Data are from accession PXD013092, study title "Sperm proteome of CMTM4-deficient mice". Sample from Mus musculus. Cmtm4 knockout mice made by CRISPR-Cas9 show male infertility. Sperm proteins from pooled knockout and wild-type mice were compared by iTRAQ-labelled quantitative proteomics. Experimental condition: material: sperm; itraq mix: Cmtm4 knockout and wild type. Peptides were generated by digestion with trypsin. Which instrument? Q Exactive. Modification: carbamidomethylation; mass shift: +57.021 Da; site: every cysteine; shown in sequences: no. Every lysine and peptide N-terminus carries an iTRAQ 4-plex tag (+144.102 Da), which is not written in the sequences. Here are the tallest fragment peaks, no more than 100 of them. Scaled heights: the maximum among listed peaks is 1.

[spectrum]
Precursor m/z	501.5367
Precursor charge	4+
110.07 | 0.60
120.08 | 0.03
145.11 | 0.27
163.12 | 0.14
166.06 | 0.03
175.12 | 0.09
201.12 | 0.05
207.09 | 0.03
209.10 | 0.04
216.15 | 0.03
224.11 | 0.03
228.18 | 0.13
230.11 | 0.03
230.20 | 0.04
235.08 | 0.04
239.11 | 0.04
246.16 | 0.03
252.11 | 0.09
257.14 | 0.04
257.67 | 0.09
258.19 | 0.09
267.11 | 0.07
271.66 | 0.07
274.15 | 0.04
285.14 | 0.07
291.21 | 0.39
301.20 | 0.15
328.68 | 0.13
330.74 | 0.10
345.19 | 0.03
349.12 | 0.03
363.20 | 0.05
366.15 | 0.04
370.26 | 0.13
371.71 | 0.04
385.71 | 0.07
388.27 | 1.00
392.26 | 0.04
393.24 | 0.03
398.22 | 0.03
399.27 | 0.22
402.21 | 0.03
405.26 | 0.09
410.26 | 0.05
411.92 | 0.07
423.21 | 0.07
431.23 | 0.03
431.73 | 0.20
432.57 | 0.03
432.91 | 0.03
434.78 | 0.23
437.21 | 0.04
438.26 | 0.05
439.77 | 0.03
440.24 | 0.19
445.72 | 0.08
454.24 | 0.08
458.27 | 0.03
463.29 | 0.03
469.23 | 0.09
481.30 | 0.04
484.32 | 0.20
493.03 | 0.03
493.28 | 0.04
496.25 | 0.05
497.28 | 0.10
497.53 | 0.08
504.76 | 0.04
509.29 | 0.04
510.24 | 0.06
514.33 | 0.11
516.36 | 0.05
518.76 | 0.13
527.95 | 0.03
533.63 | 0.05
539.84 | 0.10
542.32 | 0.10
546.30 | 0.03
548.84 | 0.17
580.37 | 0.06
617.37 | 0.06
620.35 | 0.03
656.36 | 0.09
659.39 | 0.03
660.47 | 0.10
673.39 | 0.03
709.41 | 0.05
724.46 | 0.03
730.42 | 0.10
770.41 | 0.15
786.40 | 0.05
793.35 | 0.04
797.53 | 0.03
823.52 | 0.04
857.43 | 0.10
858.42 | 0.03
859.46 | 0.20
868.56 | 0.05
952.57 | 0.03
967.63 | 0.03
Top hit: LFHNNHEVAHKPK
Probability correct: 99%
Mods: only the fixed ones
Error: -2.5 ppm
Intensity explained: 66%
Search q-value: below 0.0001
Order taken from the database: none
What each peak is: 291.21 = y1; 388.27 = y2; 660.47 = y3; 330.74 = y3^2; 797.53 = y4; 399.27 = y4^2; 868.56 = y5; 434.78 = y5^2; 967.63 = y6; 484.32 = y6^2; 548.84 = y7^2; 617.37 = y8^2; 411.92 = y8^3; 533.63 = y11^3; 258.19 = b1; 405.26 = b2; 542.32 = b3; 271.66 = b3^2; 656.36 = b4; 328.68 = b4^2; 770.41 = b5; 385.71 = b5^2; 454.24 = b6^2; 518.76 = b7^2; 370.26 = y2-18; 539.84 = y7-18^2; 445.72 = b6-17^2; 510.24 = b7-17^2; 230.20 = a1; 514.33 = a3; 497.28 = p-17^4; 209.10 = internal-AH; 224.11 = internal-HN-28; 239.11 = internal-HE-28; 252.11 = internal-HN; 257.14 = internal-FH-28; 267.11 = internal-HE; 285.14 = internal-FH; 366.15 = internal-HNN; 410.26 = internal-HK; 437.21 = internal-HEVA; 481.30 = internal-AHK; 580.37 = internal-VAHK; 110.07 = immonium H; 120.08 = immonium F; 145.11 = intact tag; 497.53 = p-17^4+i